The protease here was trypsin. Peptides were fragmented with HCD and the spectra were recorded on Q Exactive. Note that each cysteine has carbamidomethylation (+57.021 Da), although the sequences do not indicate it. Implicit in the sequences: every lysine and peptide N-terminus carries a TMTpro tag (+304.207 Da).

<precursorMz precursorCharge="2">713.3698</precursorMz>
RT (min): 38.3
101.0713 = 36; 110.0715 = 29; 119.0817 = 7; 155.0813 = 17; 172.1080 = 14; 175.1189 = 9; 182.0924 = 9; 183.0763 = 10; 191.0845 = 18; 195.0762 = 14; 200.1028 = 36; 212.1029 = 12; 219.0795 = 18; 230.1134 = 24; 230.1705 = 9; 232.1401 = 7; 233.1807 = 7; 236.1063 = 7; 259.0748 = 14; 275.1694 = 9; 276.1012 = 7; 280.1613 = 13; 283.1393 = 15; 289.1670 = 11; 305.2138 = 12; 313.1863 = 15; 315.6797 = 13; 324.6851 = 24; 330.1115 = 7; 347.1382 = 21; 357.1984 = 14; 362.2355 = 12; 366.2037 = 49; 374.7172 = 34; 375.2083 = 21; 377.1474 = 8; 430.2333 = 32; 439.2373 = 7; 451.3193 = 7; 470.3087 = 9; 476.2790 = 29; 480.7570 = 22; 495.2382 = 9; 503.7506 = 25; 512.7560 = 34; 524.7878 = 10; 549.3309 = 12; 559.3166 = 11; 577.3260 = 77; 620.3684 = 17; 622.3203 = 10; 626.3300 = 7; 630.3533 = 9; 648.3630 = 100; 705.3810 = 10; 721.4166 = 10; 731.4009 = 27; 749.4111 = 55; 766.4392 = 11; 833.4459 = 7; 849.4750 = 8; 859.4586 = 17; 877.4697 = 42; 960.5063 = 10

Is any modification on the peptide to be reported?
Yes, the peptide has oxidation on M7.

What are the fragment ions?
362.24 b1
476.28 b2
577.33 b3
648.36 b4
749.41 b5
877.47 b6
313.19 y3-H2O
559.32 b3-H2O
630.35 b4-H2O
731.40 b5-H2O
859.46 b6-H2O
960.51 b7-CH4SO
549.33 a3
620.37 a4
721.42 a5
849.48 a6
347.14 internal-QM(+15.99)A
377.15 internal-TQM(+15.99)
101.07 immonium Q
305.21 whole tag

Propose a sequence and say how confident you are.
GNTATQM(+15.99)AQAL - high

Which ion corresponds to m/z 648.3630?
The ion at m/z 648.3630 is b4, corresponding to the first 4 residues (GNTA), charge 1+.

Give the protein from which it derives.
Serpin B9 (SERPINB9, P50453), residues 48 to 58.